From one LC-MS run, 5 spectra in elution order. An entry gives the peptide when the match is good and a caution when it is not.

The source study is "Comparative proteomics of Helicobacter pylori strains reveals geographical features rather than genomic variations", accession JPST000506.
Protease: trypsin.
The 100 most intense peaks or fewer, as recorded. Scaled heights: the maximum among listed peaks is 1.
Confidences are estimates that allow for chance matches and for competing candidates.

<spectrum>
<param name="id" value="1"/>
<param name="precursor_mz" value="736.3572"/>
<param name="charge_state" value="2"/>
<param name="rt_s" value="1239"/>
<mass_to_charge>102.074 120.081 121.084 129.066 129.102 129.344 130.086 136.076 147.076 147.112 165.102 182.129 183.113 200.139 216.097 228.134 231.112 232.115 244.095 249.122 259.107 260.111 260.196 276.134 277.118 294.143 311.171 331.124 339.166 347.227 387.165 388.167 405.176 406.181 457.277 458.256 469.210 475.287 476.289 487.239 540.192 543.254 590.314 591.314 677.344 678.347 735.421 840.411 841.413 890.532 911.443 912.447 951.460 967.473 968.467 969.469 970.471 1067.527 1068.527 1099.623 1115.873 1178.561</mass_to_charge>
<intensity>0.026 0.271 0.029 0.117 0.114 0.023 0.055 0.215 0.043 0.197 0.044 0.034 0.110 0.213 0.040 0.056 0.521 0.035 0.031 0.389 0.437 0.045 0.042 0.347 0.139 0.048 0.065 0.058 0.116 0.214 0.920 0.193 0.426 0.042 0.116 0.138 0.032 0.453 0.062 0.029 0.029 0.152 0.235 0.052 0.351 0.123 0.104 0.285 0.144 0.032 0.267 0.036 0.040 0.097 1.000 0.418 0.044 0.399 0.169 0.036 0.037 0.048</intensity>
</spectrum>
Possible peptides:
1. EFQVGAYSN(+0.98)QSIK (99%)
Calculated monoisotopic mass: 1470.6991 Da
Assigned peaks: 120.081 is imm(F) | 121.084 is imm(F) M+1 | 129.066 is int GA | 129.102 is y1-H2O+ | 130.086 is y1-NH3+ | 136.076 is imm(Y) | 147.112 is y1+ | 200.139 is int QV-CO | 216.097 is int QS | 228.134 is int QV | 249.122 is a2+ | 259.107 is b2-H2O+ | 260.111 is b2-H2O+ M+1 | 260.196 is y2+ | 276.134 is int FQ | 277.118 is b2+ | 331.124 is int SN(+0.98)Q | 347.227 is y3+ | 387.165 is b3-H2O+ | 388.167 is b3-H2O+ M+1 | 405.176 is b3+ | 406.181 is b3+ M+1 | 457.277 is y4-H2O+ | 458.256 is y4-NH3+ | 475.287 is y4+ | 476.289 is y4+ M+1 | 543.254 is b5-H2O+ | 590.314 is y5+ | 591.314 is y5+ M+1 | 677.344 is y6+ | 678.347 is y6+ M+1 | 840.411 is y7+ | 841.413 is y7+ M+1 | 911.443 is y8+ | 912.447 is y8+ M+1 | 968.467 is y9+ | 969.469 is y9+ M+1 | 970.471 is y9+ M+2 | 1067.527 is y10+ | 1068.527 is y10+ M+1 | 1178.561 is y11-NH3+

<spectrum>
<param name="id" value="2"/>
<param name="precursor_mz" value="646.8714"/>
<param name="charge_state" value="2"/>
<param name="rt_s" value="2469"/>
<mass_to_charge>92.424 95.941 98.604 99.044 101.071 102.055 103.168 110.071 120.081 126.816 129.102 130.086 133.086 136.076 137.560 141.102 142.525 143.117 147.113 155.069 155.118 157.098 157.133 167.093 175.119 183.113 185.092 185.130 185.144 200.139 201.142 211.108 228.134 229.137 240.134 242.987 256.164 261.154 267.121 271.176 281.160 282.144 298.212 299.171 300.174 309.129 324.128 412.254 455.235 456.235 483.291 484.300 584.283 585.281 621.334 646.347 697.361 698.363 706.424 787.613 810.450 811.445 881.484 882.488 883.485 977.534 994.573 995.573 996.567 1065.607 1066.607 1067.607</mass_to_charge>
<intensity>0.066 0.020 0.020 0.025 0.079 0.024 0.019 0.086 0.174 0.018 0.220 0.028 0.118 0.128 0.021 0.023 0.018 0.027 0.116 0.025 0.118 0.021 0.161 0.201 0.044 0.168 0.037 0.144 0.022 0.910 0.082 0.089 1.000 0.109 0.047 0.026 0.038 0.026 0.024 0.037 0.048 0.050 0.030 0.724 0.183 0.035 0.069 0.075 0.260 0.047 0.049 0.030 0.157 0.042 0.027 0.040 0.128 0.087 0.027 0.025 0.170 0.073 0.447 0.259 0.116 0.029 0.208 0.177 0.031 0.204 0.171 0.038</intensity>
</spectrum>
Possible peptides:
1. NLAIALIEH(+57.02)NK (75%)
2. none of these (25%)
Assigned peaks: 102.055 is imm(E) | 110.071 is imm(H) | 129.102 is y1-H2O+ | 130.086 is y1-NH3+ | 147.113 is y1+ | 157.133 is int LA-CO | 185.130 is int LA | 200.139 is a2+ | 201.142 is a2+ M+1 | 211.108 is b2-NH3+ | 228.134 is b2+ | 229.137 is b2+ M+1 | 256.164 is int AIA | 261.154 is y2+ | 271.176 is a3+ | 281.160 is b3-H2O+ | 282.144 is b3-NH3+ | 298.212 is int LAI | 299.171 is b3+ | 300.174 is b3+ M+1 | 309.129 is int H(+57.02)N | 324.128 is int EH(+57.02) | 412.254 is b4+ | 455.235 is y3+ | 456.235 is y3+ M+1 | 483.291 is b5+ | 584.283 is y4+ | 585.281 is y4+ M+1 | 697.361 is y5+ | 698.363 is y5+ M+1 | 810.450 is y6+ | 881.484 is y7+ | 882.488 is y7+ M+1 | 883.485 is y7+ M+2 | 977.534 is y8-NH3+ | 994.573 is y8+ | 995.573 is y8+ M+1 | 1065.607 is y9+ | 1066.607 is y9+ M+1 | 1067.607 is y9+ M+2

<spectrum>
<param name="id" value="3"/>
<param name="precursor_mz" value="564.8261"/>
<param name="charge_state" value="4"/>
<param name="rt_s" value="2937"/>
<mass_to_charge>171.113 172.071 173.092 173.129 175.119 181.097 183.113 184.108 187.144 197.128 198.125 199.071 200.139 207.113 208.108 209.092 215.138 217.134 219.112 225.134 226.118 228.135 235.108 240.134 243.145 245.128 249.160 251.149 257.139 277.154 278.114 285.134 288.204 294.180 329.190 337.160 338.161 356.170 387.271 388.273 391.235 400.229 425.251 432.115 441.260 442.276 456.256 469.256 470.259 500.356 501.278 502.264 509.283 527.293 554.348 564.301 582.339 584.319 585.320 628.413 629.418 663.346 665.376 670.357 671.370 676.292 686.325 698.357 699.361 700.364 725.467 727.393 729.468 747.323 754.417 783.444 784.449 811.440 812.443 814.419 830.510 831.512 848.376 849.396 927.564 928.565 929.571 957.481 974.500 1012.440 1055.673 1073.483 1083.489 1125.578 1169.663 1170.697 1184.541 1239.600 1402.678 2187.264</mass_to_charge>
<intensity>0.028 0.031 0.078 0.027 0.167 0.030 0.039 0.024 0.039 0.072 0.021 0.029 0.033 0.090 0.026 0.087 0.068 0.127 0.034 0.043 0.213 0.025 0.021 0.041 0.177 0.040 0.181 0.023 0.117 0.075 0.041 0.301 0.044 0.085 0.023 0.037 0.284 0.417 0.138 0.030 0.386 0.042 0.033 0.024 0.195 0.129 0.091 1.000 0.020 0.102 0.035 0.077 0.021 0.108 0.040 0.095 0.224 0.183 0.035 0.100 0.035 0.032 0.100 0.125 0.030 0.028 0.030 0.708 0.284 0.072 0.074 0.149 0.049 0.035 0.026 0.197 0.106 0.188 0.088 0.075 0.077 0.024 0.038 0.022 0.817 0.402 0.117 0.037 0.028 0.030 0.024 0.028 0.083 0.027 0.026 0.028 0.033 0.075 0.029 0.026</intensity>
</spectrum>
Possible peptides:
1. (+57.02)-RIEAGNIYINKPTTGAIVLR (70%)
2. none of these (30%)
Assigned peaks: 175.119 is y1+ | 288.204 is y2+ | 387.271 is y3+ | 388.273 is y3+ M+1 | 456.256 is b3+ | 500.356 is y4+ | 509.283 is b4-H2O+ | 527.293 is b4+ | 584.319 is b5+ | 585.320 is b5+ M+1 | 628.413 is y6+ | 629.418 is y6+ M+1 | 665.376 is b11++ | 698.357 is b6+ | 699.361 is b6+ M+1 | 700.364 is b6+ M+2 | 729.468 is y7+ | 783.444 is a7+ | 784.449 is a7+ M+1 | 811.440 is b7+ | 812.443 is b7+ M+1 | 830.510 is y8+ | 831.512 is y8+ M+1 | 927.564 is y9+ | 928.565 is y9+ M+1 | 929.571 is y9+ M+2 | 957.481 is b8-NH3+ | 974.500 is b8+ | 1055.673 is y10+

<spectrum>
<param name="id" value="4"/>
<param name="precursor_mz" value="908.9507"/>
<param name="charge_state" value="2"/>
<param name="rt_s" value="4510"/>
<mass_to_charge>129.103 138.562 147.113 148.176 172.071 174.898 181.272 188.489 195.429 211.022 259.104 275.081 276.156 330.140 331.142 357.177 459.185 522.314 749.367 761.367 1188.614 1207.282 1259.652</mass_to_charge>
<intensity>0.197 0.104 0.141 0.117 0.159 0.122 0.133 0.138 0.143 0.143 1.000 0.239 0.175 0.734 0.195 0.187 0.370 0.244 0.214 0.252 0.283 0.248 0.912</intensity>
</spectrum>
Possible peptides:
1. (+57.02)-SNAEVADALKNELEEK (70%)
2. none of these (30%)
Assigned peaks: 129.103 is y1-H2O+ | 147.113 is y1+ | 259.104 is b2+ | 276.156 is y2+ | 330.140 is b3+ | 331.142 is b3+ M+1 | 357.177 is int NEL | 459.185 is b4+ | 761.367 is y6+ | 1188.614 is y10+ | 1259.652 is y11+

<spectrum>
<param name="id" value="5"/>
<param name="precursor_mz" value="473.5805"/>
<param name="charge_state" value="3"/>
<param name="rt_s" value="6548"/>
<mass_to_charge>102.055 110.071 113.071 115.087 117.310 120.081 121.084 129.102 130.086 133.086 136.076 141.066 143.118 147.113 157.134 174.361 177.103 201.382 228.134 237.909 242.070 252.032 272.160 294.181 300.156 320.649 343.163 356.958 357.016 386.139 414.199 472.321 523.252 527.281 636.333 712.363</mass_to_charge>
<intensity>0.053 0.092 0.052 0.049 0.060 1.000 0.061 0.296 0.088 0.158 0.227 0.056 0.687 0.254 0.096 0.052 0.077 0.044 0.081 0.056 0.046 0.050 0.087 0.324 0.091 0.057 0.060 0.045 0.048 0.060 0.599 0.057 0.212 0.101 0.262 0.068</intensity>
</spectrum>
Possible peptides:
1. (+57.02)-IENLNAALNDFK (70%)
2. none of these (30%)
Assigned peaks: 102.055 is imm(E) | 120.081 is imm(F) | 121.084 is imm(F) M+1 | 129.102 is y1-H2O+ | 130.086 is y1-NH3+ | 143.118 is a1+ | 147.113 is y1+ | 228.134 is int NL | 272.160 is a2+ | 294.181 is y2+ | 300.156 is b2+ | 343.163 is int LND | 414.199 is b3+ | 523.252 is y4+ | 527.281 is b4+ | 636.333 is y5+ | 712.363 is b6+